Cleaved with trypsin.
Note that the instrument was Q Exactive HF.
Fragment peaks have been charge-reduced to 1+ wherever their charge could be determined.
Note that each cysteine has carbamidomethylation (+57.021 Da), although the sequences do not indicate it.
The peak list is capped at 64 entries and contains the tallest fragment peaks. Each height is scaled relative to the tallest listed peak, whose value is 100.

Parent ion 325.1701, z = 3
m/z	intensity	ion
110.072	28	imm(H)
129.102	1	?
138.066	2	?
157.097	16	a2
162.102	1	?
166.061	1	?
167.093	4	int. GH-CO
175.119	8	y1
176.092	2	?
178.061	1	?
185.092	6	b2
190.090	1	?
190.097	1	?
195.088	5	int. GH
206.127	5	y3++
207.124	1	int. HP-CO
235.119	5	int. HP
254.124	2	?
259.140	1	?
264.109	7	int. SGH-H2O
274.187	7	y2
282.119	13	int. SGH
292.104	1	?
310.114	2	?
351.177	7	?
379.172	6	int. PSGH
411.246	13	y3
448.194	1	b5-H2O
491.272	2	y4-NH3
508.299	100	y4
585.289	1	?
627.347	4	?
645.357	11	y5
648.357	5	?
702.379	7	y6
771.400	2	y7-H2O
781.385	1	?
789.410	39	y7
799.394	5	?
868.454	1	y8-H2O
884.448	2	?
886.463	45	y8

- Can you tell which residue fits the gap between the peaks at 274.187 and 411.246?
  The step is 137.059; histidine (H) has residue mass 137.059 and matches it.

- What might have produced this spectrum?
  {"SPSGHPHVR": 0.99}

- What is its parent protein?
  Palladin (PALLD, Q8WX93), residues 1104 to 1112.

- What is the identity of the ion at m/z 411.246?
  The peak at m/z 411.246 belongs to y3, i.e. the last 3 residues (HVR), charge 1+.

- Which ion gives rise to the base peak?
  m/z 508.299 corresponds to y4, i.e. the last 4 residues (PHVR), charge 1+.

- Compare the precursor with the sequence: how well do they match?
  Referenced to the computed m/z of 325.1703, the error is -0.5 ppm.